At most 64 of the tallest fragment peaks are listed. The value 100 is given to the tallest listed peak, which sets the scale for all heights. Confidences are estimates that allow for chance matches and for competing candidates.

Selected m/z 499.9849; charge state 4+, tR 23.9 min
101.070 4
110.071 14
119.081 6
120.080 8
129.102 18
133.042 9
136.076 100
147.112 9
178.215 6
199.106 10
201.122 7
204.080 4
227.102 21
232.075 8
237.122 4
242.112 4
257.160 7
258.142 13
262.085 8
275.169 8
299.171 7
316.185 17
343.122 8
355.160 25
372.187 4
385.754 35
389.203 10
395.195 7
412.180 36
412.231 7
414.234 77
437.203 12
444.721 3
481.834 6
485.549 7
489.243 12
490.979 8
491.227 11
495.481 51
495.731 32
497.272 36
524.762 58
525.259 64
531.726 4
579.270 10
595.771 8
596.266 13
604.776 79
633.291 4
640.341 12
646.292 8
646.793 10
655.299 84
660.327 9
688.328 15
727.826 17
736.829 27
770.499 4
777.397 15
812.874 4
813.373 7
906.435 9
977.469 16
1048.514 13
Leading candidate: PEQGLYTC(+57.02)AAEHDLHQK
Posterior probability: 0.99
PTMs: carbamidomethylation on C8; Molecular formula: C85H129N25O29S; Intensity explained: 76%; Backbone bonds with an ion: 14 of 16; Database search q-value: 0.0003
Peak annotations:
immonium Q: 101.070
immonium H: 110.071
y1-H2O: 129.102
immonium C(cam): 133.042
immonium Y: 136.076
y1: 147.112
a2: 199.106
internal-C(+57.02)A-CO: 204.080
b2: 227.102
internal-C(+57.02)A: 232.075
y2-H2O: 257.160
y2-NH3: 258.142
internal-TC(+57.02): 262.085
y2: 275.169
internal-QGL: 299.171
b3: 355.160
y6(2+): 389.203
b4: 412.180
y3: 412.231
y11(3+): 437.203
y7-H2O(2+): 444.721
y8(2+): 489.243
prec-H2O(4+): 495.481
prec-NH3(4+): 495.731
a5: 497.272
y9(2+): 524.762
b5: 525.259
y10-H2O(2+): 595.771
y10-NH3(2+): 596.266
y10(2+): 604.776
y5: 640.341
y11-H2O(2+): 646.292
y11-NH3(2+): 646.793
y11(2+): 655.299
a6: 660.327
b6: 688.328
y6: 777.397
y14-H2O(2+): 812.874
y14-NH3(2+): 813.373
y7: 906.435
y8: 977.469
y9: 1048.514

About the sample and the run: Recorded for this sample: run type: standard; material: synthetic tryptic peptide pool. Fragmentation by HCD; spectra measured on Orbitrap Fusion ETD. Source: synthetic peptides.